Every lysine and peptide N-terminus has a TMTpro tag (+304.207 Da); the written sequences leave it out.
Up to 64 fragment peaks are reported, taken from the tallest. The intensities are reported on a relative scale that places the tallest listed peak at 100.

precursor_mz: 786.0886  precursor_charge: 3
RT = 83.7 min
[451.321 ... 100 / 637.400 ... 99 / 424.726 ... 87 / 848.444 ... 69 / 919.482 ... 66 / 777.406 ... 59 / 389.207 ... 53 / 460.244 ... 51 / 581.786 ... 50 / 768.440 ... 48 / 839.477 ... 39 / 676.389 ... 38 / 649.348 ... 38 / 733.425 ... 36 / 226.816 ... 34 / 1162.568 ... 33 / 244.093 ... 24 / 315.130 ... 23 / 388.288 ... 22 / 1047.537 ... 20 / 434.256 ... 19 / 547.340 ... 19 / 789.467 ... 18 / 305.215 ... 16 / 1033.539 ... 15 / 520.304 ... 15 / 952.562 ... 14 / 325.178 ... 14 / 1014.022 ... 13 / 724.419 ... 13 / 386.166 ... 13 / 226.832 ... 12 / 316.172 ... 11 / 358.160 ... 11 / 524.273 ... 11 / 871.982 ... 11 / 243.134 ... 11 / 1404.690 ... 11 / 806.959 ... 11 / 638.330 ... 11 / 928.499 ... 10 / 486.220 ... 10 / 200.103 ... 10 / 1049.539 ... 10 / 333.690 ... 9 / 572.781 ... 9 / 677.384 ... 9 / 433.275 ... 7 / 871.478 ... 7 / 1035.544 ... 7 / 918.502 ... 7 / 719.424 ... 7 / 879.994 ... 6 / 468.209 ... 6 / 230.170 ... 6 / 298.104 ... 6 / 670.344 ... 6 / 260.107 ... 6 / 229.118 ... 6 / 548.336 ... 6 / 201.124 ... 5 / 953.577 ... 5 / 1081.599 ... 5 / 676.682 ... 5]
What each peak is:
int QA: 200.103
int DL-CO: 201.124
int DL: 229.118
int LE: 243.134
int QD: 244.093
intact tag: 305.215
int AQD: 315.130
int IAM: 316.172
int DLE: 358.160
int AAQD: 386.166
b2: 433.275
y1: 451.321
int QDLE: 486.220
b3: 520.304
y2: 637.400
b4: 649.348
y3: 768.440
b5: 777.406
y4: 839.477
b6: 848.444
b7: 919.482
y5: 952.562
b8: 1047.537
y6: 1081.599
b9: 1162.568
b11: 1404.690
Match: AGSEQAAQDLEIAMWK
Match confidence: high, 99%
Alternative assignments: -
Mods: only the fixed ones; Calculated monoisotopic mass: 2355.2390 Da; Mass error: +2.1 ppm; Cleavages seen: 14 of 15; Neutral mass: 2355.244 Da; Stretches of unproven order: A1-G2

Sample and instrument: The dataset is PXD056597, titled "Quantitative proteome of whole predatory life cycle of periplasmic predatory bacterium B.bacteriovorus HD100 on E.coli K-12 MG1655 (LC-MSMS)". The sample comes from Bdellovibrio bacteriovorus HD100. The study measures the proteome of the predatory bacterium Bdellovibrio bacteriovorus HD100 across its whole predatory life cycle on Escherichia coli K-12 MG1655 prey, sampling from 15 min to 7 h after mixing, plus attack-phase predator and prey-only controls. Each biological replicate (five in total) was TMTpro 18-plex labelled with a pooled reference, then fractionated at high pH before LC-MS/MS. Recorded for this sample: strain: HD100 and K-12 MG1655; material: cell pellet; genotype: wild type; medium: Ca/HEPES buffer. Proteolytic enzyme: trypsin. These spectra were measured on Orbitrap Fusion Lumos.